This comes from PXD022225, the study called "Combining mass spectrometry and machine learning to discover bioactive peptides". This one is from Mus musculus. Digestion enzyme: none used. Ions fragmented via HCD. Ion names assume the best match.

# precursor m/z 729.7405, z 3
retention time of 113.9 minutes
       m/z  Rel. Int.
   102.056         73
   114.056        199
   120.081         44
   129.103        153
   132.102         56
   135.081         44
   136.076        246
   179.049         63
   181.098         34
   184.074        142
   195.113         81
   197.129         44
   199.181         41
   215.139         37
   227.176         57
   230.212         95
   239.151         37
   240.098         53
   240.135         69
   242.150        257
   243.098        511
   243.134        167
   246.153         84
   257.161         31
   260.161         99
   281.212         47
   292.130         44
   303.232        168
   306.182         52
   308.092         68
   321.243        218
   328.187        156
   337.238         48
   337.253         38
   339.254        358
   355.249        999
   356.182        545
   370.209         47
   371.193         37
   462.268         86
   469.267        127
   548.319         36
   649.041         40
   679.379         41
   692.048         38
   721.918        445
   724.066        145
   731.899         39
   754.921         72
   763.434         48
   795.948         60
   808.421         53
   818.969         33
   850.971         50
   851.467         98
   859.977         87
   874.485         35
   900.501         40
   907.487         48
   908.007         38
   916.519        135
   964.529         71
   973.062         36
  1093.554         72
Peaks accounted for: [(132.102, "y1"), (260.161, "y2"), (679.379, "y5"), (808.421, "y6"), (907.487, "y7"), (1093.554, "y9"), (731.899, "y12++"), (795.948, "y13++"), (859.977, "y14++"), (916.519, "y15++"), (973.062, "y16++"), (649.041, "y16+++"), (114.056, "b1"), (243.098, "b2"), (356.182, "b3"), (469.267, "b4"), (754.921, "b13++"), (818.969, "b14++"), (900.501, "b15++"), (964.529, "b16++"), (242.150, "y2-H2O"), (243.134, "y2-NH3"), (370.209, "y3-H2O"), (371.193, "y3-NH3"), (850.971, "y14-H2O++"), (851.467, "y14-NH3++"), (908.007, "y15-NH3++"), (328.187, "a3"), (724.066, "parent-NH3+++"), (199.181, "int. LI-CO"), (227.176, "int. LI"), (257.161, "int. QK"), (292.130, "int. YQ"), (102.056, "imm E"), (136.076, "imm Y")]
Rank 1: [Acetyl]-AELIQKKLQGEVEKYQQL
Match probability: 0.99
Modified residues: acetylation on the N-terminus | Calculated monoisotopic mass: 2186.1947 Da | Precursor mass error: +2.3 ppm | Matched intensity: 51% | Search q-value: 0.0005 | Protein: Prefoldin subunit 6 (Pfdn6, Q03958) | Taxon: Mus musculus | Neutral mass: 2186.200 Da | Order taken from the database: K7-Q9, G10-E11